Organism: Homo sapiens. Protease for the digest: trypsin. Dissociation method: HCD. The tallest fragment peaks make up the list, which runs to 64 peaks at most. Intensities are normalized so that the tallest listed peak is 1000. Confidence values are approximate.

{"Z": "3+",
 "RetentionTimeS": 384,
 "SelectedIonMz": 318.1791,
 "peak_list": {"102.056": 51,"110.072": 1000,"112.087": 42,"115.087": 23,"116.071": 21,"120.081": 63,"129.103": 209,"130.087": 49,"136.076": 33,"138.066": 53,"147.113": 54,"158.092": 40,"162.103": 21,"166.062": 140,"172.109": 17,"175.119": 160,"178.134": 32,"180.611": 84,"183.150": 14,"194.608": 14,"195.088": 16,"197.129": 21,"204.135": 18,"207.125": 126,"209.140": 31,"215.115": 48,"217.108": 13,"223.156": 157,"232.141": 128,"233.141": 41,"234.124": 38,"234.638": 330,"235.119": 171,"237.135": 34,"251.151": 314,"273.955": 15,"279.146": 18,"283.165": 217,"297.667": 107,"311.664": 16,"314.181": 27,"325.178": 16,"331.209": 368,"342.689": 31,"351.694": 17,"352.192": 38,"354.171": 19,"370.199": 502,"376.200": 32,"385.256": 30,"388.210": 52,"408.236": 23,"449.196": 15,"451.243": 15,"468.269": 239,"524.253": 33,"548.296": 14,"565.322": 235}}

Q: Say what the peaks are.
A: {"imm. H": 110.072, "imm. R-NH3": 112.087, "y1-NH3": 158.092, "y1": 175.119, "b3++": 194.608, "int HP-CO": 207.125, "int HV-CO": 209.140, "y2-NH3": 215.115, "a2": 223.156, "y2": 232.141, "b2-H2O": 233.141, "y4++": 234.638, "int HP": 235.119, "int HV": 237.135, "b2": 251.151, "y5++": 283.165, "b5++": 311.664, "y3-NH3": 314.181, "y3": 331.209, "y6++": 351.694, "b6-H2O++": 352.192, "b3-H2O": 370.199, "b3": 388.210, "y7++": 408.236, "y4-NH3": 451.243, "y4": 468.269, "y5-NH3": 548.296, "y5": 565.322}

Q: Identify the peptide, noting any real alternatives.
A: HLHPHVGR 99%

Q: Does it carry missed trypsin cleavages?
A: There are none.

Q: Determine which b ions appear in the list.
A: b2, b3 and b5.